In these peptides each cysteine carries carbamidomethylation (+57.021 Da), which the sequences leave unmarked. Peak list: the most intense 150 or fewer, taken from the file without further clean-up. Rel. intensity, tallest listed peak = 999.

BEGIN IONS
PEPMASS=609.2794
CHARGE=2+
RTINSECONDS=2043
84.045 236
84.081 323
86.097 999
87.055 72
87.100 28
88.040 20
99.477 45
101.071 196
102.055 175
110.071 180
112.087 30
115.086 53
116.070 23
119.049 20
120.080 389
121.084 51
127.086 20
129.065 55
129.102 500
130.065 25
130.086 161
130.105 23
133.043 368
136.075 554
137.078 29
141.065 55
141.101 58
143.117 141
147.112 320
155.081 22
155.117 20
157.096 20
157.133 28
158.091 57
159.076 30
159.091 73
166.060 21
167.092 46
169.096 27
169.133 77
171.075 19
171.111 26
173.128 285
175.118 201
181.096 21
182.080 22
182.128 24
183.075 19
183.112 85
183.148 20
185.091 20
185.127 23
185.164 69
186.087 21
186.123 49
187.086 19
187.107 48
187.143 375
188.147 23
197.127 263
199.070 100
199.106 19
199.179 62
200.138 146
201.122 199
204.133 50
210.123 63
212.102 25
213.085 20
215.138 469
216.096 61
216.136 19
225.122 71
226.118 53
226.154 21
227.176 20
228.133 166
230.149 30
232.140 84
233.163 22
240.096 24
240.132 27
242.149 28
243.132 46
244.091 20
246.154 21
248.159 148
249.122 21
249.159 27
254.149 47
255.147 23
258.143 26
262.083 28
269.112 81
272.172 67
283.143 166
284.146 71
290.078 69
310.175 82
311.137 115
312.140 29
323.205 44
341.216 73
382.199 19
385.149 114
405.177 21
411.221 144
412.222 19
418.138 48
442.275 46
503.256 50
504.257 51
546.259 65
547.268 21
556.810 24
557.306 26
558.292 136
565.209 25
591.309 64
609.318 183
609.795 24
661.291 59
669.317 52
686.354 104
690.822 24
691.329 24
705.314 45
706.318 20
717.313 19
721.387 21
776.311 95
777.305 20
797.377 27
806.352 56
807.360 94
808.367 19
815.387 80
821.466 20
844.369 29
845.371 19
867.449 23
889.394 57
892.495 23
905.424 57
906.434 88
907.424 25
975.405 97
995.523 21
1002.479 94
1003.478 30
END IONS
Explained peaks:
84.045  imm(E-H2O)
84.081  imm(K-NH3)
86.097  imm(L/I)
87.100  imm(L/I) M+1
101.071  imm(Q)
102.055  a1
120.080  imm(F)
121.084  imm(F) M+1
129.102  y1-H2O
130.086  y1-NH3
130.105  y1-H2O M+1
133.043  imm(C(cam))
136.075  imm(Y)
137.078  imm(Y) M+1
147.112  y1
215.138  a2
225.122  b2-H2O
230.149  y2-H2O
243.132  b2
248.159  y2
385.149  b3-H2O
405.177  internal EQF
411.221  y3
412.222  y3 M+1
418.138  internal CEQ
558.292  y4
669.317  y5-NH3
686.354  y5
797.377  y6-H2O
815.387  y6
Likeliest peptide: ELCEQFYTK
Confidence: confident
Mods: only the fixed ones
Share of listed intensity explained: 46%
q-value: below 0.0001
From protein: Flavodoxin-like domain-containing protein (PTTT1_LOCUS17016, A0A8J9X2Y4)
Protein's organism: Phaeodactylum tricornutum
Stretches of unproven order: E1-L2

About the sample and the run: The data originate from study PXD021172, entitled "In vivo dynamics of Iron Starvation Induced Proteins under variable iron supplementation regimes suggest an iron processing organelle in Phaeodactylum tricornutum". Sample source (organism): Phaeodactylum tricornutum. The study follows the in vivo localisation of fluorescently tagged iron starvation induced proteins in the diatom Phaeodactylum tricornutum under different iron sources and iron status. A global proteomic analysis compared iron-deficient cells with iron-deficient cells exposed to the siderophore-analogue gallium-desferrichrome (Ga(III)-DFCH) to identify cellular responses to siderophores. Sample conditions: material: cells. The digestion used trypsin. Recorded on Q Exactive Plus.